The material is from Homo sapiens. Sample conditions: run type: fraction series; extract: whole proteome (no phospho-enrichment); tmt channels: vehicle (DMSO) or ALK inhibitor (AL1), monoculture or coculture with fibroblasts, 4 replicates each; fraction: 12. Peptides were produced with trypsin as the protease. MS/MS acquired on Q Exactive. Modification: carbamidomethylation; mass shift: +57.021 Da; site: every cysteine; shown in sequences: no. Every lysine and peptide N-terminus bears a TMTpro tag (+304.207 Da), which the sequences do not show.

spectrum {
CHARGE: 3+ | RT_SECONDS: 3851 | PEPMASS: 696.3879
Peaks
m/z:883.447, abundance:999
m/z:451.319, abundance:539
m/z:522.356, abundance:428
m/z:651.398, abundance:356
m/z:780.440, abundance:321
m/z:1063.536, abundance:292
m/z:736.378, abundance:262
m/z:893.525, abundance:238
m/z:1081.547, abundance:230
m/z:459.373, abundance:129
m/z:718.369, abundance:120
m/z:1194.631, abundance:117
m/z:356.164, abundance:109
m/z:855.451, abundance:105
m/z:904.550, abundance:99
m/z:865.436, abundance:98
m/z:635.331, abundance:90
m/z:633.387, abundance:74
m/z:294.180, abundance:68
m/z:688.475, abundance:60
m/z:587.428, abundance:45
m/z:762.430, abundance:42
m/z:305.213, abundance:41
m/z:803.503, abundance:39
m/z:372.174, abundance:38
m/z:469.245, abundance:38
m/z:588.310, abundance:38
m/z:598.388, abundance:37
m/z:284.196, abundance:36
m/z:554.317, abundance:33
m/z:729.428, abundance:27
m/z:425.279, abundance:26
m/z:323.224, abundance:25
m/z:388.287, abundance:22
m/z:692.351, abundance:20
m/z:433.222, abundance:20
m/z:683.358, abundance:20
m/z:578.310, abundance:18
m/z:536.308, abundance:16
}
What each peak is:
451.319 y1 +K
522.356 y2 +A
651.398 y3 +E
780.440 y4 +E
893.525 y5 +L
635.331 b3 +NSE
736.378 b4 +T
883.447 b5 +F
1081.547 b7 +PT
1194.631 b8 +I
633.387 y3-H2O
762.430 y4-H2O
718.369 b4-H2O
865.436 b5-H2O
1063.536 b7-H2O
855.451 a5
372.174 int. LEE
554.317 int. PTILE
683.358 int. PTILEE
305.213 cleaved tag
Suggested sequence: NSETFPTILEEAK
Estimated confidence: 0.99
Competing matches: none
PTMs: only the fixed ones
Molecular formula: C81[13C]14H153N17[15N]4O30
Calculated mass: 2086.1443 Da
Bond coverage: 9 of 12
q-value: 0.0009